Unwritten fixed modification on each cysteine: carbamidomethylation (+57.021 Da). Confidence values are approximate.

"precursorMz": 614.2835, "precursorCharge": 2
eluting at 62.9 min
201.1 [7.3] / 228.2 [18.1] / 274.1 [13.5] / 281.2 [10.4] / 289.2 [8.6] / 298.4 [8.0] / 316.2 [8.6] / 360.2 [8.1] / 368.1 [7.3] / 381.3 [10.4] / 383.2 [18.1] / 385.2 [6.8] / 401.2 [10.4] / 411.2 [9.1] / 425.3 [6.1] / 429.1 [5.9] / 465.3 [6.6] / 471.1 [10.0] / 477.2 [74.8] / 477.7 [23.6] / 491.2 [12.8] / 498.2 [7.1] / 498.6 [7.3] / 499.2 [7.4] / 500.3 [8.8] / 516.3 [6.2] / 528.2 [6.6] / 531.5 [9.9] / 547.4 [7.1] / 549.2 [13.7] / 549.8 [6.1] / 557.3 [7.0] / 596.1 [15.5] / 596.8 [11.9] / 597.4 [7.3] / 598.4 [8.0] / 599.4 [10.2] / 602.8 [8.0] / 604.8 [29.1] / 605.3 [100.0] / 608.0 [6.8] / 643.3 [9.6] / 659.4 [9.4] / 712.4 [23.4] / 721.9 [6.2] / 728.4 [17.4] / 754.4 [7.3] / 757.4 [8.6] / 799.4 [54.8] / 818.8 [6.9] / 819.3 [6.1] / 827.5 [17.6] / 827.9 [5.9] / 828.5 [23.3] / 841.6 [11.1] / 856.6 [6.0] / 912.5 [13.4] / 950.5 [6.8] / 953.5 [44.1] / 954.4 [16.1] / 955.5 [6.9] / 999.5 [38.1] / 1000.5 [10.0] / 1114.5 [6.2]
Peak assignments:
549.2: y4
712.4: y5
799.4: y6
912.5: y7
999.5: y8
500.3: y8++
1114.5: y9
316.2: b3
516.3: b5
289.2: y2-NH3
411.2: b4-H2O
498.2: b5-H2O
201.1: a2
401.2: a4
605.3: p-H2O++
1000.5: y8 isotope
Rank 1: LDSLSYDQMR
Probability correct: 99%
Modified residues: none
Formula: C51H82N14O19S
Monoisotopic mass: 1226.5601 Da
Precursor error: -6.3 ppm
Intensity explained: 35%
Taxon: Prymnesium parvum
Measured neutral mass: 1226.552 Da

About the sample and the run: Sample source (organism): Prymnesium parvum. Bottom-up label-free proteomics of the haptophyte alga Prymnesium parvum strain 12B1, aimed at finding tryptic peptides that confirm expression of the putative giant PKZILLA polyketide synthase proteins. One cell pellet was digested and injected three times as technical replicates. Sample details: strain: 12B1; material: lyophilized cell pellet; extract: tryptic peptides (urea/SDS lysate). The sample was digested using trypsin. Which instrument and fragmentation? Orbitrap Fusion and CID. MS2 resolution: low (0.5 m/z tolerance).